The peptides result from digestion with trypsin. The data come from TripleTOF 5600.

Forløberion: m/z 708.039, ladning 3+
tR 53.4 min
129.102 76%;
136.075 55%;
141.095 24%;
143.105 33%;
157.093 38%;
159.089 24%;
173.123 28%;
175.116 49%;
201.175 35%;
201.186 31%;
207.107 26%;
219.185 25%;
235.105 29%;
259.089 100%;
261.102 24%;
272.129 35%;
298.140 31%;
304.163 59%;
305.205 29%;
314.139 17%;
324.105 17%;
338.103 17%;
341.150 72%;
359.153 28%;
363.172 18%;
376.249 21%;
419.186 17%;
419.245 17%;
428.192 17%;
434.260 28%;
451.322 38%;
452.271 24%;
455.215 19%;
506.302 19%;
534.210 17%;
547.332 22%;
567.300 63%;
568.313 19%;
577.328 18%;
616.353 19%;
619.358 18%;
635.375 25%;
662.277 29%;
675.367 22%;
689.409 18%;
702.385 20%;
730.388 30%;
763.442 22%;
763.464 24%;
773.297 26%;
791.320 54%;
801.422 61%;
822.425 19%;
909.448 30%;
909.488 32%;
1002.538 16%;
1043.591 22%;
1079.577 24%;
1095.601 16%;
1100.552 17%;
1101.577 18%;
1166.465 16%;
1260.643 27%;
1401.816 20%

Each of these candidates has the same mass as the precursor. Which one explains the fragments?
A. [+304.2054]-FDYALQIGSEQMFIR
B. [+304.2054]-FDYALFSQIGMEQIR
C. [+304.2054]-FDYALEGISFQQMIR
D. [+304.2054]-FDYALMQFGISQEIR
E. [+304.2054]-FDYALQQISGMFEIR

Pick C, [+304.2054]-FDYALEGISFQQMIR.

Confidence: almost certain, 99%
Interpreted peaks: 136.075 -> immonium Y | 175.116 -> y1 | 419.245 -> y3 | 567.300 -> b2 | 675.367 -> y5 | 702.385 -> a3 | 801.422 -> b4 | 822.425 -> y6 | 909.448 -> y7 | 1079.577 -> y9 | 1100.552 -> b7